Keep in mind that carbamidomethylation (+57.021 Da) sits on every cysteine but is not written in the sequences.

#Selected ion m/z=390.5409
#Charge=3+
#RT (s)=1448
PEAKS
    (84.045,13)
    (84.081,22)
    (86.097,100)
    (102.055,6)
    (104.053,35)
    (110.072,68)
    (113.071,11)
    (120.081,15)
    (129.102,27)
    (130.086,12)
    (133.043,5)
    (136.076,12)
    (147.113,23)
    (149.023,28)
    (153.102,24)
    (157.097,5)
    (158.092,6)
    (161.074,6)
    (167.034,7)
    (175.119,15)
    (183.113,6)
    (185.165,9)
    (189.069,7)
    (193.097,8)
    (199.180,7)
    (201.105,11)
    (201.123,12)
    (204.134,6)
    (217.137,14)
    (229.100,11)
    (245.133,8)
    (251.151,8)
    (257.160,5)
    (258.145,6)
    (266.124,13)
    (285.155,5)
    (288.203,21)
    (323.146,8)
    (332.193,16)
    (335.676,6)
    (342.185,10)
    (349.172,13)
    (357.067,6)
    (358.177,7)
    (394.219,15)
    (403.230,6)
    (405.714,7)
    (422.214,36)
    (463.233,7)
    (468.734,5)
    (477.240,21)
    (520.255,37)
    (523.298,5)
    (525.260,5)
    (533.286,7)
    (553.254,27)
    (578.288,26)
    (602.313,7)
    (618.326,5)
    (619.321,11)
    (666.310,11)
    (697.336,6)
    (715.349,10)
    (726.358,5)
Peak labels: 175.119 y(1), 477.240 y(5), 578.288 y(6), 715.349 y(7), 358.177 y(7) 2+, 229.100 b(2), 342.185 b(3), 158.092 y(1)-NH3, 697.336 y(7)-H2O, 349.172 y(7)-H2O 2+, 405.714 y(8)-H2O 2+, 201.105 a(2), 86.097 imm. L/I, 104.053 imm. M, 110.072 imm. H
Top hit: PMIIHTGGTSR [99%]
Formula: C49H84N16O15S
Monoisotopic mass: 1168.6023 Da
Precursor mass error: -1.2 ppm
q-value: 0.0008
Protein match: Scinderin like b (scinlb, A0A671XT38)
Measured neutral mass: 1168.601 Da
Order not shown by the fragments: P1-M2, G7-S10

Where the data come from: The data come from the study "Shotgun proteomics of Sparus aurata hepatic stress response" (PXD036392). Sample: Sparus aurata. The protease here was trypsin. Instrument: Q Exactive.